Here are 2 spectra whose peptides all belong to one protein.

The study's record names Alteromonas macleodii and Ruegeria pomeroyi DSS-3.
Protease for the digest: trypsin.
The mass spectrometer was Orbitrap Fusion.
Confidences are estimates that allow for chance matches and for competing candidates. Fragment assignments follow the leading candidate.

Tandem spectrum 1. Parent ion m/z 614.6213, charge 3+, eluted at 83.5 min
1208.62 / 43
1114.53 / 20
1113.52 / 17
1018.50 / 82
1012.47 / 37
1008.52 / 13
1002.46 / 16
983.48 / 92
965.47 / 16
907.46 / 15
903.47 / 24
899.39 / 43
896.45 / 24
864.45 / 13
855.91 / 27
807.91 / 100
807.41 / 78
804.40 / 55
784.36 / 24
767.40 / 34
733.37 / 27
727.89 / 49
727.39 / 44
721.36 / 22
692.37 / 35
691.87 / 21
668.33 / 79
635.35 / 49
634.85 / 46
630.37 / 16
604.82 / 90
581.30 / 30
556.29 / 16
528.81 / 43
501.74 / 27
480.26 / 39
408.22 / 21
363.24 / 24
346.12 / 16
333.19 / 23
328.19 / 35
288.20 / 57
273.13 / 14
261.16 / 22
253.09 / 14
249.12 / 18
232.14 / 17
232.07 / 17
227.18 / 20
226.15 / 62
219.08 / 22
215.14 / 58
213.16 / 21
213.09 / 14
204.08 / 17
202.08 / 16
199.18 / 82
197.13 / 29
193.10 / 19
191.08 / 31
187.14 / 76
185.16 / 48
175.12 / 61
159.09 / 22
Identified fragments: 159.09 is imm. W, 175.12 is y1, 191.08 is a2, 219.08 is b2, 333.19 is y3, 480.26 is y4, 556.29 is y10^2, 581.30 is y5, 604.82 is y11^2, 668.33 is y6, 767.40 is y7, 855.91 is y15^2, 896.45 is y8, 965.47 is y9-H2O, 983.48 is y9, 1208.62 is y11
Call: MSNWDPKSEVSTFSAR
Confidence: 99%

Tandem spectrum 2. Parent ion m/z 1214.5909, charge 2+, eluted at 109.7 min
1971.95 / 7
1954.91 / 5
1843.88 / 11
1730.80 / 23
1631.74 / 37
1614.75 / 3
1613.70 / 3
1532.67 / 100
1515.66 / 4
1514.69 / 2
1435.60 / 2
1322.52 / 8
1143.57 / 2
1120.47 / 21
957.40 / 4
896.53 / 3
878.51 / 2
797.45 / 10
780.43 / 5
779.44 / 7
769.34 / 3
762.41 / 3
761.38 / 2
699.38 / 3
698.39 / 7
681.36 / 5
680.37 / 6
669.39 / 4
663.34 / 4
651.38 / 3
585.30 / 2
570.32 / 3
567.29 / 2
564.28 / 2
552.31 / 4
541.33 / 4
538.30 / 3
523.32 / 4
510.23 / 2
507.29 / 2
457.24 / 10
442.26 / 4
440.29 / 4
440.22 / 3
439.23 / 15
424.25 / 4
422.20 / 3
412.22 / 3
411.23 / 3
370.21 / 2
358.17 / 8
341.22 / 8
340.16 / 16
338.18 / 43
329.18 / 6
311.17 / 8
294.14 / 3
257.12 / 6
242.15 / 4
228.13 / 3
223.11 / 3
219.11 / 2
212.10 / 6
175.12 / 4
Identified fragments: 175.12 is y1, 228.13 is internal-VQ, 242.15 is internal-QL, 257.12 is b3, 311.17 is internal-QTV-H2O, 329.18 is internal-QTV, 338.18 is y2, 340.16 is b4-H2O, 341.22 is internal-VQL, 358.17 is b4, 439.23 is b5-H2O, 440.29 is internal-VQLV, 442.26 is internal-TVQL, 457.24 is b5, 510.23 is y4, 567.29 is b6-H2O, 585.30 is b6, 680.37 is b7-H2O, 681.36 is b7-NH3, 769.34 is y7, 779.44 is b8-H2O, 780.43 is b8-NH3, 797.45 is b8, 878.51 is b9-H2O, 896.53 is b9, 957.40 is y9, 1120.47 is y10, 1322.52 is y12, 1435.60 is y13, 1532.67 is y14, 1631.74 is y15, 1730.80 is y16, 1843.88 is y17, 1954.91 is y18-NH3, 1971.95 is y18
Call: GAQTVQLVVPISDYGMATSGDYR
Confidence: 99%

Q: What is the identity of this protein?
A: FAD:protein FMN transferase (apbE, Q5LLK1, Ruegeria pomeroyi).

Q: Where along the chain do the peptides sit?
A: MSNWDPKSEVSTFSAR (84-99), GAQTVQLVVPISDYGMATSGDYR (244-266).

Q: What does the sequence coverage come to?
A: covered=39; length=361 residues; coverage=11%